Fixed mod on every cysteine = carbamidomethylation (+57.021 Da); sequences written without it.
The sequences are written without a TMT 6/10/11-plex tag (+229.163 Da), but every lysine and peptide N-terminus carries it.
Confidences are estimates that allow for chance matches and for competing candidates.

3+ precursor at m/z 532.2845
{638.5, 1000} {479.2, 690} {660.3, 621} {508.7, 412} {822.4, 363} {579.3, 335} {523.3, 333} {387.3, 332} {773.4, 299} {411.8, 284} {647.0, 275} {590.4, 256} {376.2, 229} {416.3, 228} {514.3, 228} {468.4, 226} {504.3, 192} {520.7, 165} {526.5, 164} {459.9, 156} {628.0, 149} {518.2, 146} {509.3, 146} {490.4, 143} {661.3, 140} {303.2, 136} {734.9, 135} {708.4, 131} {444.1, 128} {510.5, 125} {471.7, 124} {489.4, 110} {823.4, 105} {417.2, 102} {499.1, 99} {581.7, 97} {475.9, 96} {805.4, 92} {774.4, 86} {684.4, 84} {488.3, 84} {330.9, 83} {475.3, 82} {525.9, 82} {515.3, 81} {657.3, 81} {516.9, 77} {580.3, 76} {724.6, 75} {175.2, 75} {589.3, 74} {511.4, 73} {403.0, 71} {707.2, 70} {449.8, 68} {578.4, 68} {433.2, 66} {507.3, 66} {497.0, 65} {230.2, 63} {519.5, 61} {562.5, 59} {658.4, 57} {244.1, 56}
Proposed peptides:
- FDPAINEYIQR: near certain
Modifications: only the fixed ones; Elemental formula: C70[13C]4H112N17[15N]O21; Bond coverage: 8 of 10; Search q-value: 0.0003; Precursor neutral mass: 1593.832 Da; Termini: one end was not made by the enzyme; Residues the ladder does not order: F1-P3
Peak labels:
  175.2 y1
  303.2 y2
  387.3 b5++
  411.8 y6++
  416.3 y3
  468.4 y7++
  508.7 b7++
  526.5 parent-H2O+++
  579.3 y4
  580.3 y4 isotope
  589.3 b3
  590.4 b8++
  647.0 b9++
  660.3 b4
  661.3 b4 isotope
  708.4 y5
  773.4 b5
  774.4 b5 isotope
  805.4 y6-NH3
  822.4 y6
  823.4 y6 isotope

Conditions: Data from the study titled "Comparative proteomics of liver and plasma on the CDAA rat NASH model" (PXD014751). The sample analysed here came from Rattus norvegicus. Sample conditions: strain: Han Wistar (RjHan:WI); time: 12 weeks on diet; diet: CDAA and CSAA animals mixed in one TMT plex. The protein sample was treated with trypsin for digestion. Data were collected with CID fragmentation on Orbitrap Fusion Lumos. MS2 resolution: low (0.5 m/z tolerance).